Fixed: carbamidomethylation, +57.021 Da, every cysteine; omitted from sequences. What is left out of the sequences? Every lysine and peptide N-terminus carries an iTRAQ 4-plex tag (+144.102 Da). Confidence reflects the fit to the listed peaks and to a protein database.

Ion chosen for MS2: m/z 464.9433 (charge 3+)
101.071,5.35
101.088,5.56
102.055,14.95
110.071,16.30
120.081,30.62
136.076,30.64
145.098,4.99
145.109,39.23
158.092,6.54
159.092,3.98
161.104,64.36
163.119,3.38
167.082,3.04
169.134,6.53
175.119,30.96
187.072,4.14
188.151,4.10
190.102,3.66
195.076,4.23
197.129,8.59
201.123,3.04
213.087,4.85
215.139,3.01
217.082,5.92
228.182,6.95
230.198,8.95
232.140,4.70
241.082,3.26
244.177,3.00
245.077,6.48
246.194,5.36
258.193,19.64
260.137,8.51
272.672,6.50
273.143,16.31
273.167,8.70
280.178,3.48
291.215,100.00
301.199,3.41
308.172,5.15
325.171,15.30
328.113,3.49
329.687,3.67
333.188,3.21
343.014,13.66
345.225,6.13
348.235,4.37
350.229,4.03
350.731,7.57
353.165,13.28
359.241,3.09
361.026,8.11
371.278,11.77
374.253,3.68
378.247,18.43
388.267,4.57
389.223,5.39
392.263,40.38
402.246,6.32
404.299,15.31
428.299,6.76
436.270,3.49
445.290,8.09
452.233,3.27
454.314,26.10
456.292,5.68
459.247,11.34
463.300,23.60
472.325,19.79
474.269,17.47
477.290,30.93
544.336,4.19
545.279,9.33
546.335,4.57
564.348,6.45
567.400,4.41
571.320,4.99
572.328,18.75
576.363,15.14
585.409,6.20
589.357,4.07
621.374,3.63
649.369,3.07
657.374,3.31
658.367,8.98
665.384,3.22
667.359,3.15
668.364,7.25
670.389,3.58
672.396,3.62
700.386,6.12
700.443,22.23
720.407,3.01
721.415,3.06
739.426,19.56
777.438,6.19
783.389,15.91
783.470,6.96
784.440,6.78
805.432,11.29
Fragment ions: {"immonium E": 102.055, "cleaved tag": 145.109, "a1": 230.198, "b1": 258.193, "y1": 291.215, "b2": 371.278, "y2-H2O": 374.253, "y2": 392.263, "y3-H2O": 445.290, "b3-H2O": 454.314, "y3": 463.300, "b3": 472.325, "y4-H2O": 546.335, "y4": 564.348, "b4-H2O": 567.400, "b4": 585.409, "b5": 700.443}
Assignment: IITLDETATK
Estimated confidence: 0.99
Monoisotopic mass: 1391.8115 Da
Matched intensity: 33%
Bonds covered: 9 of 9
Source protein: Spectrin alpha chain, erythrocytic 1 (Spta1, P08032)
Protein positions: 530-539
Taxon: Mus musculus
Measured neutral mass: 1391.808 Da
Order taken from the database: none

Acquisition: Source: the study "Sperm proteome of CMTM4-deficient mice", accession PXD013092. Source organism: Mus musculus. Experimental condition: material: sperm; itraq mix: Cmtm4 knockout and wild type. The peptides come from proteins digested with trypsin. The mass spectrometer was Q Exactive.